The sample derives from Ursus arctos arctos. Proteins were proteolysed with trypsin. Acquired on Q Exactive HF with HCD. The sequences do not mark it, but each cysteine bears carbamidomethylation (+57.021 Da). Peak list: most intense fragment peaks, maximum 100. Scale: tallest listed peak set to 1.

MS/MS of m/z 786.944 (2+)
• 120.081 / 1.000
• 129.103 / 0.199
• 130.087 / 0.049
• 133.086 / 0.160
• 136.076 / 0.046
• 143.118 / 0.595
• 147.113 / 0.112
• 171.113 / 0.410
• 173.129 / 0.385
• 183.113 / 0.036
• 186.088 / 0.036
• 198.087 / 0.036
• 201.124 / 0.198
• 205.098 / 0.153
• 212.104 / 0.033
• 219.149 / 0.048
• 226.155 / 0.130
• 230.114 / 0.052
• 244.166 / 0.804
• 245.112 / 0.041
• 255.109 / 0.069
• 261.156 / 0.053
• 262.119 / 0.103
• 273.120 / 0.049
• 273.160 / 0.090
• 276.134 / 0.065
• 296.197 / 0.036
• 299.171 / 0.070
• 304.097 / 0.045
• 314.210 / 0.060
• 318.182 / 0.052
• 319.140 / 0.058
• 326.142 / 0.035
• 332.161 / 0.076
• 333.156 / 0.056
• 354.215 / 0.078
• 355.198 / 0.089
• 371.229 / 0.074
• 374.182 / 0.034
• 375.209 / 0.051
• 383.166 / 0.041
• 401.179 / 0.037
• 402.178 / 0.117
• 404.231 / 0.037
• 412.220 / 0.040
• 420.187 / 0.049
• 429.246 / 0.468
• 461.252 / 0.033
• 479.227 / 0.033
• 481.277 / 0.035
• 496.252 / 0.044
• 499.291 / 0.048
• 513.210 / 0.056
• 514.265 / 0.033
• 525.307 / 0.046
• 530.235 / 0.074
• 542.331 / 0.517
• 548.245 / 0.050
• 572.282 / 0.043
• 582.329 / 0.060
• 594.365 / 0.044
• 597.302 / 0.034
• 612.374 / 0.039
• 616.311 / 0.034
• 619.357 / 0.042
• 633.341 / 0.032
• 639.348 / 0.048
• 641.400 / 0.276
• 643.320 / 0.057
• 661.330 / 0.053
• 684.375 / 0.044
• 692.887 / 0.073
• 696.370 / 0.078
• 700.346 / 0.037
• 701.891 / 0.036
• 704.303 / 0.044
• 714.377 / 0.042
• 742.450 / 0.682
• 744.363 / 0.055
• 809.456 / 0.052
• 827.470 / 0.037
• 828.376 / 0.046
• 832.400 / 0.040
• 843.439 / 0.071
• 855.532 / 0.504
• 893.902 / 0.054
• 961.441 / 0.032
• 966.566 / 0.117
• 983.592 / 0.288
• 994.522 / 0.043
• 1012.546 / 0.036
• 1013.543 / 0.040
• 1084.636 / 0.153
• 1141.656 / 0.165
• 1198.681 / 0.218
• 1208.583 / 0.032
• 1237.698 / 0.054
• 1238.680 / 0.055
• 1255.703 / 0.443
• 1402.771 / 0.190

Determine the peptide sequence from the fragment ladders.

For precursor m/z 786.944 and charge 2+: neutral mass 1571.873 Da.

y series, read from the C-terminus, starting from water plus a proton (19.018):
y1 147.113: +128.095 = K
y2 244.166: +97.053 = P
y4 429.246: +185.080 = possibly A + N, or G + Q
y5 542.331: +113.085 = L/I
y6 641.400: +99.069 = V
y7 742.450: +101.050 = T
y8 855.532: +113.082 = L/I
y9 983.592: +128.060 = Q
y10 1084.636: +101.044 = T
y11 1141.656: +57.020 = G
y12 1198.681: +57.025 = G
y13 1255.703: +57.022 = G
y14 1402.771: +147.068 = F
From the last y ion to the whole peptide (MH+): 170.11 = possibly A + V, or G + L/I

From a start of one proton (1.007), the b ions read from the N-terminal end:
b2 171.113: +170.106 = possibly A + V, or G + L/I
b3 318.182: +147.069 = F

Together the steps give {170.106}FGGGTQLTVL{185.080}PK, with each open stretch written as its mass. Read L as L or I.

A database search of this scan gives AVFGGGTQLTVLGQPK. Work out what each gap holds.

AV weighs 170.106, for the gap of 170.106.
GQ weighs 185.080, for the gap of 185.080.
The peptide's calculated mass is 1571.867 Da.

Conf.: 99%
Peak assignments:
m/z 147.113: y1
m/z 244.166: y2
m/z 429.246: y4
m/z 542.331: y5
m/z 641.400: y6
m/z 742.450: y7
m/z 855.532: y8
m/z 983.592: y9
m/z 1084.636: y10
m/z 1141.656: y11
m/z 1198.681: y12
m/z 1255.703: y13
m/z 1402.771: y14
m/z 701.891: y14^2
m/z 171.113: b2
m/z 318.182: b3
m/z 129.103: y1-H2O
m/z 130.087: y1-NH3
m/z 226.155: y2-H2O
m/z 354.215: y3-H2O
m/z 355.198: y3-NH3
m/z 412.220: y4-NH3
m/z 525.307: y5-NH3
m/z 966.566: y9-NH3
m/z 1237.698: y13-H2O
m/z 1238.680: y13-NH3
m/z 692.887: y14-H2O^2
m/z 572.282: b7-H2O
m/z 700.346: b8-H2O
m/z 1013.543: b11-H2O
m/z 143.118: a2
m/z 173.129: internal TV-CO
m/z 183.113: internal TV-H2O
m/z 186.088: internal GQ
m/z 201.124: internal TV
m/z 205.098: internal FG
m/z 212.104: internal TQ-H2O
m/z 230.114: internal TQ
m/z 262.119: internal FGG
m/z 273.120: internal GGGT
m/z 296.197: internal LTV-H2O
m/z 299.171: internal LGQ
m/z 314.210: internal LTV
m/z 319.140: internal FGGG
m/z 371.229: internal TVLG
m/z 120.081: immonium F